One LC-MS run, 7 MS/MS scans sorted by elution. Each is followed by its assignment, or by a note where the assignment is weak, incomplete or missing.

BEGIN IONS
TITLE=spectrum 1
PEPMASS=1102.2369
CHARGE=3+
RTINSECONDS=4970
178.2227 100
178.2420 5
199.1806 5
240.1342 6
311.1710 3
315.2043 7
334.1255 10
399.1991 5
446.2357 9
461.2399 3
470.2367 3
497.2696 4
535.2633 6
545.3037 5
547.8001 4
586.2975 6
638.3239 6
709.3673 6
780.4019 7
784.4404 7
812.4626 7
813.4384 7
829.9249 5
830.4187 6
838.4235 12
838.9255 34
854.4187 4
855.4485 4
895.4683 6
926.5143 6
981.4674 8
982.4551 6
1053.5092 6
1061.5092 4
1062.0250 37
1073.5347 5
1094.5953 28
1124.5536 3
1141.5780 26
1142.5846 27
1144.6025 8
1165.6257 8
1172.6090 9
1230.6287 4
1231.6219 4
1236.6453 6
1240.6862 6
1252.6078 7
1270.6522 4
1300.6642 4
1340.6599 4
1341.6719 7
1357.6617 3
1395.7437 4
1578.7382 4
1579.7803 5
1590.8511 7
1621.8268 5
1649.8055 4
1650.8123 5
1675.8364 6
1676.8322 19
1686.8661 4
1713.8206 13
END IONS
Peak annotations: 315.2043 [y3]; 784.4404 [y10]; 926.5143 [y12]; 1094.5953 [y14]; 547.8001 [y14(2+)]; 1165.6257 [y15]; 1236.6453 [y16]; 1590.8511 [y20]; 586.2975 [b5]; 812.4626 [b7]; 1073.5347 [b9]; 1172.6090 [b10]; 1300.6642 [b12]; 1713.8206 [b19]; 1340.6599 [b13-NH3]; 1061.5092 [b24-NH3(2+)]; 240.1342 [int. AAP]; 311.1710 [int. AAAP]; 497.2696 [int. PVSAAA]; 1341.6719 [b13-NH3 isotope]
Top hit: RNVTDLIM[+15.9949]NVGAGGGGGGAPVSAAAPAAAGGAAAAAPAK with an M+1 precursor [probable]
Mods: oxidation on M8
Molecular formula: C138H231N45O47S
Bonds covered: 12 of 38
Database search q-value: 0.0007

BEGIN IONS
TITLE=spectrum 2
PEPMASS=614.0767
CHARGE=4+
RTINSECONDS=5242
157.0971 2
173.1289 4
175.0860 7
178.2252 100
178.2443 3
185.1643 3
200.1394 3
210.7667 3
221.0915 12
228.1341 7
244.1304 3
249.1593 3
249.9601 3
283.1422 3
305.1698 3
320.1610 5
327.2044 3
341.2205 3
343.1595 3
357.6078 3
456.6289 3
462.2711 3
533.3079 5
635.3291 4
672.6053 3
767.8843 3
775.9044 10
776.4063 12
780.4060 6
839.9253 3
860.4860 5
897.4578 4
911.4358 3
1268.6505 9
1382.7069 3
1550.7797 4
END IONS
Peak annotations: 462.2711 [y3]; 533.3079 [y4]; 860.4860 [y7]; 1268.6505 [y11]; 1382.7069 [y12]; 1550.7797 [y14]; 775.9044 [y14(2+)]; 897.4578 [y16(2+)]; 221.0915 [b2]; 320.1610 [b3]; 283.1422 [int. PAN]; 327.2044 [int. VIN]; 341.2205 [int. INL]; 343.1595 [int. NLD]; 776.4063 [y14(2+) isotope]
Top hit: YGVINLDKPANPSSHEVVAW[+15.9949]IK [possible]

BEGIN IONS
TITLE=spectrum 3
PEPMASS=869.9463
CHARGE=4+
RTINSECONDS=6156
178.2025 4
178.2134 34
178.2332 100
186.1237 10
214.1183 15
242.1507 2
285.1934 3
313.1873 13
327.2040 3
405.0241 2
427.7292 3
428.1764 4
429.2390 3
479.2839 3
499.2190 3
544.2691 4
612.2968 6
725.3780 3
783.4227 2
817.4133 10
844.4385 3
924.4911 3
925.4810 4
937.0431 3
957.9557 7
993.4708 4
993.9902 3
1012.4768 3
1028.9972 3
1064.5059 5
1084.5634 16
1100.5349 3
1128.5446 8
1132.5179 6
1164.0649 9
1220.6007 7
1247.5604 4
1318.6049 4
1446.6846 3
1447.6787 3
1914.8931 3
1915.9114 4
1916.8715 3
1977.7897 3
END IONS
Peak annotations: 817.4133 [y8]; 1132.5179 [y11]; 1247.5604 [y12]; 1318.6049 [y13]; 1446.6846 [y14]; 1914.8931 [y18]; 957.9557 [y18(2+)]; 993.4708 [y19(2+)]; 1028.9972 [y20(2+)]; 1064.5059 [y21(2+)]; 1128.5446 [y23(2+)]; 1164.0649 [y24(2+)]; 1220.6007 [y25(2+)]; 214.1183 [b2]; 313.1873 [b3]; 924.4911 [b10]; 186.1237 [a2]; 285.1934 [a3]; 242.1507 [int. IAG]; 428.1764 [int. PTGGD]; 1447.6787 [y14 isotope]; 1915.9114 [y18 isotope]
Top hit: NVVLPTGGDAIIAGAAAAPEEIKADAEN[+0.9840]GEAGEARK [probable]
Mods: deamidation on N28
Molecular formula: C147H242N42O55
Bonds covered: 15 of 35
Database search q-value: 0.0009

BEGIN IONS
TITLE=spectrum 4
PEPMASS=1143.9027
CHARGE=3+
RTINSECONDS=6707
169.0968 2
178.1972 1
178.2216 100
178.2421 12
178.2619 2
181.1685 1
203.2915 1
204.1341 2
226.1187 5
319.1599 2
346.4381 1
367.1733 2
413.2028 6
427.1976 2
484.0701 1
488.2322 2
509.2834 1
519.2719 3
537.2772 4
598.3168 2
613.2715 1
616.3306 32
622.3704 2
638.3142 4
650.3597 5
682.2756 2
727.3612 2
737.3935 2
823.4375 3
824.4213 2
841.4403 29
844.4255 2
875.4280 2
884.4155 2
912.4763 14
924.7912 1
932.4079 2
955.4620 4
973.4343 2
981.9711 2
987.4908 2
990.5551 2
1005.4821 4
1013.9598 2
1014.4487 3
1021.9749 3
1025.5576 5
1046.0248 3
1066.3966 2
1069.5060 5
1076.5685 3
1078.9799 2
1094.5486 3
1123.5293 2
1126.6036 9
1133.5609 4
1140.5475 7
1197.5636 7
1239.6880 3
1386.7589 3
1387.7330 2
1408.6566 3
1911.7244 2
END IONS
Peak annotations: 204.1341 [y2]; 319.1599 [y3]; 519.2719 [y5]; 616.3306 [y6]; 841.4403 [y8]; 912.4763 [y9]; 1025.5576 [y10]; 1126.6036 [y11]; 1239.6880 [y12]; 1386.7589 [y13]; 367.1733 [b4]; 537.2772 [b6]; 650.3597 [b7]; 737.3935 [b8]; 884.4155 [b9]; 955.4620 [b10]; 1069.5060 [b11]; 1140.5475 [b12]; 1197.5636 [b13]; 1408.6566 [b15]; 1021.9749 [b21(2+)]; 598.3168 [y6-H2O]; 727.3612 [y7-NH3]; 823.4375 [y8-H2O]; 824.4213 [y8-NH3]; 1123.5293 [b12-NH3]; 1133.5609 [b13-CH4SO]; 509.2834 [a6]; 169.0968 [int. AP]; 226.1187 [int. PQ]; 413.2028 [int. PSLD]; 638.3142 [int. PQPSLD]
Top hit: HTGAGILSM[+15.9949]ANAGPNTNGSQFFITLAPQPSLDGK with an M+1 precursor [confident]
Mods: oxidation on M9
Molecular formula: C149H234N42O49S
Bonds covered: 20 of 33
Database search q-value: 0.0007

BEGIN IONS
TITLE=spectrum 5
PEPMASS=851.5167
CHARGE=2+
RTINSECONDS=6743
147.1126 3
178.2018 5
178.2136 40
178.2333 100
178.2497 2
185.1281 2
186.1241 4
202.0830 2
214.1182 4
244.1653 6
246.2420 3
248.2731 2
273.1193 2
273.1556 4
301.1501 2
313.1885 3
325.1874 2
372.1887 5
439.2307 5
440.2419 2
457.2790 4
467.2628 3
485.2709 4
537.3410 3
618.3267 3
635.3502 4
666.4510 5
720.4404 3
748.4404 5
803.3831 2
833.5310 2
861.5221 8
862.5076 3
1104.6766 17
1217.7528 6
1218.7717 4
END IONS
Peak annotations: 147.1126 [y1]; 244.1653 [y2]; 666.4510 [y6]; 1104.6766 [y10]; 1217.7528 [y11]; 185.1281 [b2]; 485.2709 [b6]; 467.2628 [b6-H2O]; 457.2790 [a6]
Top hit: IASGGVLPNINPVLLPK [probable]
Mods: none
Molecular formula: C79H136N20O21
Bonds covered: 6 of 16
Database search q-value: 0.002
Cleavage: one end was not made by the enzyme

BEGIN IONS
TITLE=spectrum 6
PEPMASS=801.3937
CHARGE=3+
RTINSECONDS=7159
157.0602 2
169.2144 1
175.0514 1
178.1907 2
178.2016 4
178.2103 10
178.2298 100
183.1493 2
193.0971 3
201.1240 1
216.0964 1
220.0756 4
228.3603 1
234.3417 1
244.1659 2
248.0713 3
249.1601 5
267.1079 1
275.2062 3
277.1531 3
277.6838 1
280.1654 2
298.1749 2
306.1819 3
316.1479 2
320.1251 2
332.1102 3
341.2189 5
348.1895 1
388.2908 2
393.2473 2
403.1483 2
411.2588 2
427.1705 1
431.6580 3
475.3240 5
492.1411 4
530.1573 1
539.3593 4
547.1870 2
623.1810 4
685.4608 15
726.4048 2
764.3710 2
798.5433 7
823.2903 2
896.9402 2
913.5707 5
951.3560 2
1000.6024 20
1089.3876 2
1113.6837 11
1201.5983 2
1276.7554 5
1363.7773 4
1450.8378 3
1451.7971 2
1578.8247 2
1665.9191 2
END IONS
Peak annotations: 275.2062 [y2]; 388.2908 [y3]; 475.3240 [y4]; 685.4608 [y6]; 798.5433 [y7]; 913.5707 [y8]; 1000.6024 [y9]; 1113.6837 [y10]; 1276.7554 [y11]; 1363.7773 [y12]; 1450.8378 [y13]; 1665.9191 [y16]; 248.0713 [b2]; 492.1411 [b4]; 623.1810 [b5]; 823.2903 [b7]; 951.3560 [b9]; 220.0756 [a2]; 216.0964 [int. SGA]; 280.1654 [int. PIS-H2O]; 298.1749 [int. PIS]; 316.1479 [int. ISD]; 332.1102 [int. SED]; 411.2588 [int. LPIS]; 539.3593 [int. PISLK]
Top hit: C[+57.0215]SEDMLSGASSYISDLPISLKK with an M+1 precursor [confident]
Mods: carbamidomethylation on C1
Molecular formula: C102H169N25O37S2
Bonds covered: 16 of 21
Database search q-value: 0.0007

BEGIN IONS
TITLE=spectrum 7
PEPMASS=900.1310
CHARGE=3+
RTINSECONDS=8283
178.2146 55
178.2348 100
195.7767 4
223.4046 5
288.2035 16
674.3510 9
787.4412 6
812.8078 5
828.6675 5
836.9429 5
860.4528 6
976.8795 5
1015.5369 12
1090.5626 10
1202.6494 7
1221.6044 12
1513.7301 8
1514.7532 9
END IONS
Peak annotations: 288.2035 [y2]; 674.3510 [y5]; 787.4412 [y6]; 1015.5369 [y8]; 860.4528 [b7]; 1090.5626 [b9]; 1221.6044 [b10]
Top hit: [+57.0215]-IQVEHPVTEMIYSVDLIEEQIR [unlikely] / IQVEH[+57.0215]PVTEMIYSVDLIEEQIR [unlikely]
Too few site-determining ions to place the modification firmly.

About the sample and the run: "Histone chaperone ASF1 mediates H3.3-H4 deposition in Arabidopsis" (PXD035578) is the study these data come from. The sample analysed here came from Arabidopsis thaliana. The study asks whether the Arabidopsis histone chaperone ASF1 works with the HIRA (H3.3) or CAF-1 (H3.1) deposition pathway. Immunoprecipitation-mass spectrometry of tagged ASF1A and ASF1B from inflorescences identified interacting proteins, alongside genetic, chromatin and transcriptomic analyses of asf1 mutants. Experimental condition: strain: Col-0; method: IP-MS, 140 min gradient, Orbitrap. Digestion of the proteins employed trypsin. Fragmented by HCD.